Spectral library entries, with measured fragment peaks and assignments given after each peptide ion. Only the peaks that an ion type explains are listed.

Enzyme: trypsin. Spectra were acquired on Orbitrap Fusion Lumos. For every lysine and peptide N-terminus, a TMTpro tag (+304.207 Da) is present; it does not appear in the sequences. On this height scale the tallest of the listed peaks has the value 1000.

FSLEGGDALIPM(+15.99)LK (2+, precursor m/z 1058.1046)
305.214 : 103 (cleaved tag)
451.318 : 267 (y1)
452.282 : 265 (b1)
539.314 : 171 (b2)
564.404 : 164 (y2)
652.398 : 128 (b3)
744.493 : 1000 (y4-CH4SO)
781.438 : 190 (b4)
808.493 : 633 (y4)
1010.515 : 272 (b7)
1081.547 : 283 (b8)
1194.641 : 419 (b9)
1307.713 : 290 (b10)
Chance of being right: 0.99

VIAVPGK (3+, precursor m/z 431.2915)
155.081 : 23 (internal PG)
303.200 : 530 (y3(2+))
305.213 : 74 (cleaved tag)
376.287 : 137 (a1)
404.282 : 417 (b1)
451.319 : 202 (y1)
489.372 : 32 (a2)
508.341 : 868 (y2)
517.366 : 600 (b2)
560.408 : 68 (a3)
588.403 : 1000 (b3)
605.393 : 471 (y3)
659.478 : 47 (a4)
687.471 : 146 (b4)
Chance of being right: 0.99